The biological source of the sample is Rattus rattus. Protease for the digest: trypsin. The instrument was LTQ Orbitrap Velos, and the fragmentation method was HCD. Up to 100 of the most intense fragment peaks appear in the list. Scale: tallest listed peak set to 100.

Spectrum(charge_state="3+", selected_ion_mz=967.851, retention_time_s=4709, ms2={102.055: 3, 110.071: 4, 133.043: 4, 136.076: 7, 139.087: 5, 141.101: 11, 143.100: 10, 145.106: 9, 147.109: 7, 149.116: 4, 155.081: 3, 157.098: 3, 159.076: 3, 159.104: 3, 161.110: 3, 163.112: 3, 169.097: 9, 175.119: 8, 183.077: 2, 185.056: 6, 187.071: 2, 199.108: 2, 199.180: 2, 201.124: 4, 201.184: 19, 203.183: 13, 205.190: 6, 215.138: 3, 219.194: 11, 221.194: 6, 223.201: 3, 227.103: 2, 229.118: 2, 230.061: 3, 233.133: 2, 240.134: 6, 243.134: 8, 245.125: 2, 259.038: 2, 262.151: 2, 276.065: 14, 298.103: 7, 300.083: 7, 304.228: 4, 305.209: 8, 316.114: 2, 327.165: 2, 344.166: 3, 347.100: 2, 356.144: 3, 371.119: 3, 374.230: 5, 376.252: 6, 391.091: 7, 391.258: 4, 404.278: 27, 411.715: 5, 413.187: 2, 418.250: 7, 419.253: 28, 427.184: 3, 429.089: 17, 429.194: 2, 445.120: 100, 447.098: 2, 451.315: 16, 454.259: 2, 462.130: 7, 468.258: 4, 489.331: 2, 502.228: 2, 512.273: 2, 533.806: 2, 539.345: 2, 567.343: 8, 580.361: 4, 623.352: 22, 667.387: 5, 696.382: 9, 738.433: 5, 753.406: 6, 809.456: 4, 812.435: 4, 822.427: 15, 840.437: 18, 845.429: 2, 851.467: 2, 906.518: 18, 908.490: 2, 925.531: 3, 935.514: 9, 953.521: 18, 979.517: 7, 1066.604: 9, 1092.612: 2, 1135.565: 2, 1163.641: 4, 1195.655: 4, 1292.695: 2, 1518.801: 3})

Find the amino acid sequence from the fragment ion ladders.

In neutral form, the 3+ precursor at m/z 967.851 has a mass of 2900.531 Da.

y ladder, starting at 19.018 for water plus a proton, read from the C-terminus:
y1 451.315: +432.297 = K(+304.21)
y2 580.361: +129.046 = E
y3 667.387: +87.026 = S
y4 738.433: +71.046 = A
y5 809.456: +71.023 = A
y6 906.518: +97.062 = P
What remains between the final y ion and the whole peptide (MH+)? 1995.02 = a gap of unknown composition

b series, N-terminal end first, starting from the mass of a proton (1.007):
b1 404.278: +403.271 = V with the terminal +304.21
b2 567.343: +163.065 = Y
b3 696.382: +129.039 = E
b4 753.406: +57.024 = G
b5 840.437: +87.031 = S
b6 953.521: +113.084 = L/I
b7 1066.604: +113.083 = L/I
b8 1195.655: +129.051 = E

Across the two ladders, b 1195.655 to the complement of y 906.518: 800.37 = a gap of unknown composition

From these steps alone: (itraq8)-VYEGSLLE[800.37]PAASEK(itraq8). L is written for L/I.

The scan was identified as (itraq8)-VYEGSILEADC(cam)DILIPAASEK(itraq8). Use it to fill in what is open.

ADC(cam)DILI accounts for the 800.37 gap (calc. 800.374).
Whole peptide: calculated 2900.530 Da, measured 2900.531.

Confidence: 99%
Peak identities: 451.315 = y1 +K(itraq8), 580.361 = y2 +E, 667.387 = y3 +S, 738.433 = y4 +A, 809.456 = y5 +A, 906.518 = y6 +P, 404.278 = b1 +(itraq8)-V, 567.343 = b2 +Y, 696.382 = b3 +E, 753.406 = b4 +G, 840.437 = b5 +S, 953.521 = b6 +I, 1066.604 = b7 +L, 1195.655 = b8 +E, 845.429 = y13-NH3++, 822.427 = b5-H2O, 935.514 = b6-H2O, 539.345 = a2, 812.435 = a5, 925.531 = a6, 240.134 = internal-PAA, 298.103 = internal-EAD-H2O, 316.114 = internal-EAD, 327.165 = internal-PAAS, 347.100 = internal-ADC(cam), 391.091 = internal-DC(cam)D, 429.194 = internal-LEAD, 462.130 = internal-ADC(cam)D, 502.228 = internal-C(cam)DIL, 102.055 = Imm-E, 133.043 = Imm-C(cam), 136.076 = Imm-Y, 305.209 = intact tag